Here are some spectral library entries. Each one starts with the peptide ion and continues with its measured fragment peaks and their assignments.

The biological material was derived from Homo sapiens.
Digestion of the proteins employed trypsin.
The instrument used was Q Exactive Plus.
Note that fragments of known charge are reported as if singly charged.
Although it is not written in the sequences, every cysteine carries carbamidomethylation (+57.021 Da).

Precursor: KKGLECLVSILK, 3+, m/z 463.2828
102.055;93 <immonium E>|110.072;85|120.081;95|129.102;323 <b2++>|130.086;198 <y1-NH3>|133.043;152 <immonium C(cam)>
136.076;91|143.118;57 <internal GL-CO>|147.113;348 <y1>|169.133;54|171.113;72 <internal GL>|173.129;70 <internal SI-CO>
185.165;50|192.077;46|199.108;56|201.124;93 <internal SI>|209.104;171|246.127;100 <internal CL-CO>
260.197;388 <y2>|264.678;45|274.122;56 <internal CL>|282.181;118 <internal LVS-H2O>|300.192;92 <internal LVS>|356.168;88
360.027;353|373.282;127 <y3>|392.229;50|406.722;70 <b7-NH3++>|425.250;55|430.088;429
442.275;138|446.119;83|451.732;48|460.313;896 <y4>|511.323;47|556.347;146 <b5>
559.382;1000 <y5>|595.300;50|628.357;143|671.355;88|672.465;350 <y6>|680.450;57
688.381;142 <a6>|699.350;262 <b6-NH3>|716.374;182 <b6>|729.405;185|784.440;171|801.466;436 <a7>
812.437;100 <b7-NH3>|826.458;614|829.460;370 <b7>|832.495;222 <y7>|844.376;63|900.539;77
957.465;62|1015.557;107 <b9>|1032.658;112|1074.064;362|1128.633;73|1129.437;69
1179.719;79|1259.733;64 <y11>|1352.797;50|1370.810;213
ID confidence: secure, 99%

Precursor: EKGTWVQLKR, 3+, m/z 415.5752
101.071;46 <immonium Q>|102.055;22 <a1>|110.071;17|129.102;383|130.065;58|131.081;18 <internal GT-CO>
147.113;24|159.077;17 <internal GT>|159.091;99 <immonium W>|175.119;99 <y1>|200.139;45 <y3-NH3++>|222.123;37
223.107;14|228.134;13 <internal VQ>|229.100;25|240.134;115 <b2-H2O>|241.657;11|242.150;14 <internal QL>
246.181;16|258.160;17|263.676;47|272.682;16 <y4++>|303.213;77 <y2>|327.145;50 <internal GTW-H2O>
331.209;20|344.975;28|345.157;27 <internal GTW>|380.190;16|398.206;20 <b4-H2O>|426.213;13
444.223;13 <internal GTWV>|501.249;13|526.344;13 <y4-H2O>|527.329;129 <y4-NH3>|544.356;365 <y4>|556.286;141
566.271;58|584.282;140 <b5-H2O>|588.313;16|602.293;27 <b5>|604.323;73|643.424;180 <y5>
655.356;40|683.352;44 <b6-H2O>|727.391;32|812.475;20 <y6-NH3>|829.497;30|829.510;117 <y6>
930.553;55 <y7>|969.560;77 <y8-H2O>|987.572;453 <y8>|1098.641;53 <y9-NH3>|1115.666;88 <y9>|1208.678;107
1226.698;1000
ID confidence: secure, 99%

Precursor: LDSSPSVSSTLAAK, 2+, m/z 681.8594
147.112;21 <y1>|149.045;15|158.629;36|167.055;43|175.119;19|183.113;24
185.092;23 <internal SP>|200.138;20 <y2-H2O>|201.123;73 <a2>|221.084;42|225.042;78|229.118;185 <b2>
239.094;109|295.104;33|298.139;47 <b3-H2O>|299.062;56|316.151;50 <b3>|357.174;30
367.159;36|385.170;83 <b4-H2O>|403.180;12 <b4>|409.426;36|524.285;25 <y11++>|534.749;10
549.792;17|590.351;11 <y6>|634.543;37|672.842;12 <precursor-H2O++>|677.383;150 <y7>|743.389;10
776.456;36 <y8>|794.411;10|863.476;57 <y9>|960.535;1000 <y10>|1000.425;12|1047.562;55 <y11>
1134.600;97 <y12>|1135.578;45|1249.612;48 <y13>|1326.667;31
ID confidence: secure, 99%

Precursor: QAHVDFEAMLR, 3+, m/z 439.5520
102.055;205 <immonium E>|110.071;128 <immonium H>|120.081;601 <immonium F>|129.102;231|130.050;42|130.086;100
136.062;55|136.076;1000|147.113;223|157.133;36|158.686;94|175.119;209 <y1>
187.144;100|199.180;77|201.123;29|207.112;48|215.138;70|215.981;29
219.113;37|219.149;36|267.106;82|267.621;29 <b5-NH3++>|272.159;59|276.133;160 <b5++>
288.202;185 <y2>|303.202;313|319.150;43 <b3-H2O>|320.135;209 <b3-NH3>|335.670;31|338.145;370
394.657;33|416.287;330|419.245;360 <y3>|423.237;35|433.217;127|433.907;123
451.229;472|490.280;773 <y4>|517.334;538|522.263;33|528.296;81|533.248;47 <b5-H2O>
534.230;271 <b5-NH3>|536.306;31|546.304;38|551.257;55 <b5>|564.315;410|594.825;69
601.310;125 <y5-H2O>|619.325;156 <y5>|632.343;48|634.722;36|635.351;455|650.324;33
651.326;49|662.384;114|680.400;429|681.295;61 <b6-NH3>|698.320;127 <b6>|733.424;64
751.429;108|766.384;92 <y6>|798.408;46|881.417;59 <y7>
ID confidence: secure, 99%

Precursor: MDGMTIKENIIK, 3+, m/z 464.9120
104.053;368 <immonium M>|120.081;27|129.066;18|129.102;155 <y1-H2O>|130.086;44 <y1-NH3>|136.075;32
143.118;14|147.113;173 <y1>|149.045;28|158.833;44|167.054;52|174.058;21
175.118;79|187.107;18|187.143;18 <y3++>|201.070;37|201.123;12|216.098;13
216.766;12|219.080;19 <a2>|223.063;19|225.042;14|225.061;19|229.100;20
247.075;34 <b2>|260.196;79 <y2>|272.170;12|294.142;12|299.058;12|304.096;22 <b3>
342.020;14|343.016;55|351.201;41|359.027;139|360.028;217|361.025;883
365.184;13|405.138;14|409.891;22|431.085;1000|447.117;208|447.218;14
448.911;24|485.267;13 <internal IKEN>|561.320;22|581.327;13|611.420;16|635.312;35
647.828;22|649.866;22|689.367;23|715.385;40|744.456;94 <y6>|775.391;12
889.404;15|910.458;263|927.472;197|958.587;90 <y8>|1002.479;24|1146.653;139 <y10>
1243.668;38 <y11-H2O>|1261.679;571 <y11>|1271.259;13|1421.679;13
ID confidence: secure, 99%